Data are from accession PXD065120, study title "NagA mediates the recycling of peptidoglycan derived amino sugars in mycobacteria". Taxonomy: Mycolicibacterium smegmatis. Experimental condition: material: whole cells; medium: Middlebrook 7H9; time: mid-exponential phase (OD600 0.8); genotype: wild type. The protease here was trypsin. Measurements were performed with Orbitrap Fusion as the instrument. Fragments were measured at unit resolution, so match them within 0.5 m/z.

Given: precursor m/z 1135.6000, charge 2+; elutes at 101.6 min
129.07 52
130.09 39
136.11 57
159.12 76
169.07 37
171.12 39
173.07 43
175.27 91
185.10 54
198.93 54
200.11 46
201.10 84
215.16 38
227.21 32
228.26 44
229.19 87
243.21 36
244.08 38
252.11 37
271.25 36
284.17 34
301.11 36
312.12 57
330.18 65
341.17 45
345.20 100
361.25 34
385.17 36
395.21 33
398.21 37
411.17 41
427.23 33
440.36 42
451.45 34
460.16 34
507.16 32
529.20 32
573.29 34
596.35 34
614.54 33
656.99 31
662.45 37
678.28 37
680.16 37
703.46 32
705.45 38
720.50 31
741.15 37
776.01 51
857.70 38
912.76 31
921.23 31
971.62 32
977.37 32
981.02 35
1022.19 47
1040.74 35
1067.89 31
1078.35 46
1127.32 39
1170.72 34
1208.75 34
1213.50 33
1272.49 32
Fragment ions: 175.27 is y(1) +R, 345.20 is y(3) +GL, 460.16 is y(4) +D, 573.29 is y(5) +L, 1170.72 is y(10), 857.70 is y(16)++, 1078.35 is y(20)++, 229.19 is b(2) +DI, 330.18 is b(3) +T, 201.10 is a(2), 136.11 is imm(Y)
Call: DITVQFQGGGPHALYLLDGLR
Probability correct: 99%
Modified residues: none; Elemental formula: C103H160N28O30; Precursor mass error: -0.0 ppm; Share of listed intensity explained: 25%; Backbone bonds with an ion: 9 of 20; Source protein: Acyl-CoA:diacylglycerol acyltransferase (MSMEI_6404, I7FNG4); Taxon: Mycolicibacterium smegmatis; Neutral mass: 2269.185 Da; Residues whose order the peaks leave open: V4-Q5, F6-P11, H12-L16, G19-L20